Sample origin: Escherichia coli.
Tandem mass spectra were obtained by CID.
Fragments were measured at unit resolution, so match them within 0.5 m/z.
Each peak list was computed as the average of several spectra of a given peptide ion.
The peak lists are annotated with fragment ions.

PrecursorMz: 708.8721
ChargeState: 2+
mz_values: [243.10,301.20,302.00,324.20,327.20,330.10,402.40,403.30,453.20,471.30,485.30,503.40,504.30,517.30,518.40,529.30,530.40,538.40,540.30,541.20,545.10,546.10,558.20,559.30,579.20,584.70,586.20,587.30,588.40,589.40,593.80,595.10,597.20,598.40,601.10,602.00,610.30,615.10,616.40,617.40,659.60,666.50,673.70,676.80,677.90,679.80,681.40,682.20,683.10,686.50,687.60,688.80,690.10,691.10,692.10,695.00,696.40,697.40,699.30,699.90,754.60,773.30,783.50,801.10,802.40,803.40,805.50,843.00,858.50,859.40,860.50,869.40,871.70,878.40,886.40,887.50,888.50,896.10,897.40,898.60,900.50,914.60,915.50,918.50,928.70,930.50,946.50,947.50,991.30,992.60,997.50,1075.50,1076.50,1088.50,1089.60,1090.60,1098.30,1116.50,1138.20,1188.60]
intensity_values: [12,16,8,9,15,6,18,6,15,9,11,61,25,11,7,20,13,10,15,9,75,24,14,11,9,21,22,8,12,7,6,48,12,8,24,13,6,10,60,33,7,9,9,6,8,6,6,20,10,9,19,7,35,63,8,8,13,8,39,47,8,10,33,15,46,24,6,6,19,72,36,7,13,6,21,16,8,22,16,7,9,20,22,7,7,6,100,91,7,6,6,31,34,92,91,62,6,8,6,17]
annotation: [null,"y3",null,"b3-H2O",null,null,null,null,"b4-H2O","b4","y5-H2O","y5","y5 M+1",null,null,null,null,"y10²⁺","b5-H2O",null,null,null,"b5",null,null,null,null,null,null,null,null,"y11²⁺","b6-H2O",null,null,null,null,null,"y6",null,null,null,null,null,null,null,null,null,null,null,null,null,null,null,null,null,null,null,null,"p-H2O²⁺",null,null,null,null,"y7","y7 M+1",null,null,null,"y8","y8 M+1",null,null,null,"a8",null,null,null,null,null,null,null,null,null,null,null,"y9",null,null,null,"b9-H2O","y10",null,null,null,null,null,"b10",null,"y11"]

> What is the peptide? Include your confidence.
- EVLESGWITTGPK, 99%

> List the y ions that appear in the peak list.
y3, y5, y6, y7, y8, y9, y10 and y11.

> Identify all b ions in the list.
b4, b5 and b10.

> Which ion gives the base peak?
The ion observed at m/z 946.50 is y9. It represents the last 9 residues (SGWITTGPK), charge 1+.